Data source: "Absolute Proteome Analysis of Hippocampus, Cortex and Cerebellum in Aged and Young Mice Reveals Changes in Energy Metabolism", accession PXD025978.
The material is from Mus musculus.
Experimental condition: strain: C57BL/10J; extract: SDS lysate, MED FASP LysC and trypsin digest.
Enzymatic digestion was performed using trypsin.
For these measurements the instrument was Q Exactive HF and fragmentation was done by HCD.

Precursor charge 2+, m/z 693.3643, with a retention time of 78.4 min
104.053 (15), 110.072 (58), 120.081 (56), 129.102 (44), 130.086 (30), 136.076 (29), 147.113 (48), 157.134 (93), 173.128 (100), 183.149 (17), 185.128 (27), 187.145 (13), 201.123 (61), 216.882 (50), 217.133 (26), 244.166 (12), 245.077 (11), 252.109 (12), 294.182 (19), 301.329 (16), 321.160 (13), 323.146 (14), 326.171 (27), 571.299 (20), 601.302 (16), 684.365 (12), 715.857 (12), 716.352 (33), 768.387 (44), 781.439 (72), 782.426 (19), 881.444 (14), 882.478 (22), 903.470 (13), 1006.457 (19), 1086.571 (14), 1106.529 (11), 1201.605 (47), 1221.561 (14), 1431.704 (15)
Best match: ALN(+0.98)GFTPLHIACK
Conf.: very high
Chemical formula: C63H100N16O17S; Calculated mass: 1384.7173 Da; Error: -2.4 ppm; Share of listed intensity explained: 48%; Bonds covered: 7 of 12; Observed mass: 1384.714 Da
Fragment assignments: 110.072 = imm(H), 120.081 = imm(F), 129.102 = y1-H2O, 130.086 = y1-NH3, 147.113 = y1, 157.134 = a2, 185.128 = b2, 321.160 = y3, 571.299 = y5, 601.302 = y11++, 684.365 = precursor-H2O++, 781.439 = y7, 882.478 = y8, 1086.571 = y10, 1201.605 = y11